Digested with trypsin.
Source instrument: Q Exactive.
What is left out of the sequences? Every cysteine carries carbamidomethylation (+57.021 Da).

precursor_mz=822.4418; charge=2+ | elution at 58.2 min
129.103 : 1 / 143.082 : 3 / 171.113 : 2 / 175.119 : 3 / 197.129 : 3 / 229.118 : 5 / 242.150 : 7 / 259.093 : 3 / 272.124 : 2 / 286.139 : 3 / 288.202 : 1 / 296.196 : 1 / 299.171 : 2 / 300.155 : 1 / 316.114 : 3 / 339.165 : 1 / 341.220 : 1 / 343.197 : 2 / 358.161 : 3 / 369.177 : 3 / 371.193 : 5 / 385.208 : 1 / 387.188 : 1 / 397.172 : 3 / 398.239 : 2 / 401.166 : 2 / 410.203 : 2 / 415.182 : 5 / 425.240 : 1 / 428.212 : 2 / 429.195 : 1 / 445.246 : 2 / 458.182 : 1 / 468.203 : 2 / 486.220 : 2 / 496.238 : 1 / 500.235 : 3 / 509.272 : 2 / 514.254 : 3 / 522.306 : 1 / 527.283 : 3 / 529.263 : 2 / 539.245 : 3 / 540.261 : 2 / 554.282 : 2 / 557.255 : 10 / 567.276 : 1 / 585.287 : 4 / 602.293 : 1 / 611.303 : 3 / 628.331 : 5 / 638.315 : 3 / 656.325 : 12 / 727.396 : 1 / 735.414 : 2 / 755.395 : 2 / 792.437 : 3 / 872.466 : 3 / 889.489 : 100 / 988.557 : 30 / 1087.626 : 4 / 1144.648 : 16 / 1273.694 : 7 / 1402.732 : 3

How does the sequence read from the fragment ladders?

The 2+ precursor at m/z 822.4418 corresponds to a neutral mass of 1642.869 Da.

y ions, from the C-terminus, starting at water plus a proton (19.018):
y1 175.119: +156.101 = R
y2 288.202: +113.083 = L/I
y4 522.306: +234.104 = tentatively A + Y, or F + S, or H + P, order unknown
y 735.414: +213.108 = tentatively G + R, or N + V, order unknown
y 792.437: +57.023 = G
y 889.489: +97.052 = P
y 988.557: +99.068 = V
y 1087.626: +99.069 = V
y 1144.648: +57.022 = G
y 1273.694: +129.046 = E
y 1402.732: +129.038 = E
Subtract the last y ion from the whole peptide (MH+): 241.14 = tentatively L/I + Q, order unknown

b fragments, read from the N-terminus, starting with one proton (1.007):
b2 143.082: +142.075 = perhaps A + A
b3 242.150: +99.068 = V
b4 371.193: +129.043 = E
b5 500.235: +129.042 = E
b6 557.255: +57.020 = G
b7 656.325: +99.070 = V
b8 755.395: +99.070 = V

That gives [142.075]VEEGVVPG[213.108][234.104]LR; these steps do not settle the rest. L is written for L/I.

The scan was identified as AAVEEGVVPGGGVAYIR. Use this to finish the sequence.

142.075 Da is AA, whose residues add up to 142.074.
213.108 Da is GGV, whose residues add up to 213.111.
234.104 Da is AY, whose residues add up to 234.100.
The whole peptide comes to 1642.868 Da, against 1642.869 measured.

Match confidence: 99%
Fragment annotation:
143.082 b2
171.113 internal AV
175.119 y1
197.129 internal VP
229.118 internal VE
242.150 b3
259.093 internal EE
286.139 internal EGV
288.202 y2
296.196 internal VVP
300.155 internal AVE
316.114 internal EEG
343.197 a4
358.161 internal VEE
371.193 b4
385.208 internal EGVV
415.182 internal VEEG
429.195 internal AVEE
445.246 y9++
500.235 b5
522.306 y4
529.263 a6
539.245 b6-H2O
557.255 b6
628.331 a7
638.315 b7-H2O
656.325 b7
727.396 a8
735.414 y7
755.395 b8
792.437 y8
872.466 y9-NH3
889.489 y9
988.557 y10
1087.626 y11
1144.648 y12
1273.694 y13
1402.732 y14